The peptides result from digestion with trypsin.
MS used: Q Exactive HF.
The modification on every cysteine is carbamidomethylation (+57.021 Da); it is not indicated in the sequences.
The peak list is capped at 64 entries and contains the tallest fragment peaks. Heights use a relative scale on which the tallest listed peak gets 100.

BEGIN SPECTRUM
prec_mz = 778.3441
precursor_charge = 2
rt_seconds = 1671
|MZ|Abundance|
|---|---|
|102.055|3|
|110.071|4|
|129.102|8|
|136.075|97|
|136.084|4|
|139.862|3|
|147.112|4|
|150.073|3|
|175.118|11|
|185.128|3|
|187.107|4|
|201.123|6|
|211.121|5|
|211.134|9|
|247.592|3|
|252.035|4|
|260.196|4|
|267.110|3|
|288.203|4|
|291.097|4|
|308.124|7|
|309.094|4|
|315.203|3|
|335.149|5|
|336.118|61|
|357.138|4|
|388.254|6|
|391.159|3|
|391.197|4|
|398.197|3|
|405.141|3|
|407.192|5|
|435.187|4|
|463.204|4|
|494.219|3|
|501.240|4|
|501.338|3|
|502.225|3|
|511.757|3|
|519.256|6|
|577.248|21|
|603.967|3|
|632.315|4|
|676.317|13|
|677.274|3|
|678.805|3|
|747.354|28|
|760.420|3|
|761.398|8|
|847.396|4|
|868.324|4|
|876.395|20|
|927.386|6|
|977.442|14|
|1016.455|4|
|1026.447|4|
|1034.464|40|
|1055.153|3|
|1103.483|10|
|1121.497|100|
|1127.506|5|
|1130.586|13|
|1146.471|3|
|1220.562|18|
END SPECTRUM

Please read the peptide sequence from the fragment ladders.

Precursor neutral mass is 1554.674 Da (m/z 778.3441, charge state 2+).

y series, read from the C-terminus, starting from water plus a proton (19.018):
y1 175.118: +156.100 = R
y2 335.149: +160.031 = C(+57.02)
y3 463.204: +128.055 = Q
y4 577.248: +114.044 = N
y5 676.317: +99.069 = V
y6 747.354: +71.037 = A
y7 876.395: +129.041 = E
y8 977.442: +101.047 = T
y9 1034.464: +57.022 = G
y10 1121.497: +87.033 = S
y11 1220.562: +99.065 = V
Step from the final y ion to the whole peptide (MH+): 335.12 = a gap, not read here

b series, read from the N-terminus, beginning at a proton (1.007):
b ion 336.118: +335.111 = a gap, not read here
b ion 435.187: +99.069 = V

The steps fix [335.111]VSGTEAVNQCR, where a mass stands for residues that they leave open.

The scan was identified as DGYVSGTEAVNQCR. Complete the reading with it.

DGY accounts for the 335.111 gap (calc. 335.112).
The whole peptide comes to 1554.673 Da, against 1554.674 measured.

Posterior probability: 0.99
Assignments:
ion	m/z
imm(E)	102.06
imm(Y)	136.08
y1	175.12
internal VS	187.11
a3	308.12
y2	335.15
b3	336.12
a4	407.19
b4	435.19
y3	463.20
y4	577.25
y5	676.32
y6	747.35
y7	876.40
y8	977.44
y9-H2O	1016.46
y9	1034.46
y10-H2O	1103.48
y10	1121.50
y11	1220.56